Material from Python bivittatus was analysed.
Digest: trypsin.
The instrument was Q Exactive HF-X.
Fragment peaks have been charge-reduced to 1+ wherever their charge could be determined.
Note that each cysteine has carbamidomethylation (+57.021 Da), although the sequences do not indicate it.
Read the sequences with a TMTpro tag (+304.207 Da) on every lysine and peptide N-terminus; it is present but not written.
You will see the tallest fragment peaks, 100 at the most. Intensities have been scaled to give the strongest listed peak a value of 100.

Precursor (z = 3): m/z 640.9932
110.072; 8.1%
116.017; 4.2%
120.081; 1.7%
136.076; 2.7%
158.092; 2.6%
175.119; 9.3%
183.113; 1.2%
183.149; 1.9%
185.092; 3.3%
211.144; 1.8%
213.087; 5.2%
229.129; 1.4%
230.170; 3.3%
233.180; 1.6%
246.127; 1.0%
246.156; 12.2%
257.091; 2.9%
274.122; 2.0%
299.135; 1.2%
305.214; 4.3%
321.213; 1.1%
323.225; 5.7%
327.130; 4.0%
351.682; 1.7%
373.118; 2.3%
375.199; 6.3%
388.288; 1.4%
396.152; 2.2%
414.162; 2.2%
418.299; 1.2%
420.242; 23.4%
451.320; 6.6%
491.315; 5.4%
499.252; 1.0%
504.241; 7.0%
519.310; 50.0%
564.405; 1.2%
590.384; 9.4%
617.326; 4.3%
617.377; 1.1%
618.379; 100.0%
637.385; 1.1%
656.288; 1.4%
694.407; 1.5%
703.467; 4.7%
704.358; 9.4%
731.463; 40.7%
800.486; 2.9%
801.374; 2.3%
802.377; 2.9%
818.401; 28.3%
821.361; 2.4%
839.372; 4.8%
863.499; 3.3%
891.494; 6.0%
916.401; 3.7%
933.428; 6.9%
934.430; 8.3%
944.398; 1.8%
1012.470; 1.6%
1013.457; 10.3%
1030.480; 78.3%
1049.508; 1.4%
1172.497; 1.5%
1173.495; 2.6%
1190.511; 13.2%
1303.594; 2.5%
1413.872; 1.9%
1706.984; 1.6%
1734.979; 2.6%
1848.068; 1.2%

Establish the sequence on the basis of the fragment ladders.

Charge 3+ and m/z 640.9932 put the neutral mass of the precursor at 1919.958 Da.

The y-ion series, read from the C-terminus, with a start of 19.018 (water plus a proton):
y1 175.119: +156.101 = R
y2 246.156: +71.037 = A
y3 375.199: +129.043 = E
y4 504.241: +129.042 = E
y5 617.326: +113.085 = L/I
y6 704.358: +87.032 = S
y7 818.401: +114.043 = N
y8 933.428: +115.027 = D
y9 1030.480: +97.052 = P
y10 1190.511: +160.031 = C(+57.02)
y11 1303.594: +113.083 = L/I
Beyond the last y ion, up to the whole peptide (MH+): 617.37 = unidentified residues

Beginning at a proton (1.007), read the b ions from the N-terminus:
b1 420.242: +419.235 = D with the terminal +304.21
b2 519.310: +99.068 = V
b3 618.379: +99.069 = V
b4 731.463: +113.084 = L/I
b5 891.494: +160.031 = C(+57.02)

Peptide matched to the spectrum: DVVICPDNSLEEAR, computed mass 1919.958 Da. The ladders do not distinguish L from I.

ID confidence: 99%
Fragment assignments:
| m/z | ion |
|---|---|
| 175.119 | y1+ +R |
| 246.156 | y2+ +A |
| 375.199 | y3+ +E |
| 504.241 | y4+ +E |
| 617.326 | y5+ +L |
| 704.358 | y6+ +S |
| 818.401 | y7+ +N |
| 933.428 | y8+ +D |
| 1030.480 | y9+ +P |
| 1190.511 | y10+ +C |
| 1303.594 | y11+ +I |
| 420.242 | b1+ +D |
| 519.310 | b2+ +V |
| 618.379 | b3+ +V |
| 731.463 | b4+ +I |
| 891.494 | b5+ +C |
| 158.092 | y1-NH3+ |
| 229.129 | y2-NH3+ |
| 801.374 | y7-NH3+ |
| 916.401 | y8-NH3+ |
| 1012.470 | y9-H2O+ |
| 1013.457 | y9-NH3+ |
| 1172.497 | y10-H2O+ |
| 1173.495 | y10-NH3+ |
| 491.315 | a2+ |
| 590.384 | a3+ |
| 703.467 | a4+ |
| 863.499 | a5+ |
| 185.092 | PD-CO internal |
| 213.087 | PD internal |
| 246.127 | IC-CO internal |
| 274.122 | IC internal |
| 327.130 | PDN internal |
| 373.118 | CPD internal |
| 414.162 | PDNS internal |
| 656.288 | PDNSLE internal |
| 305.214 | cleaved tag |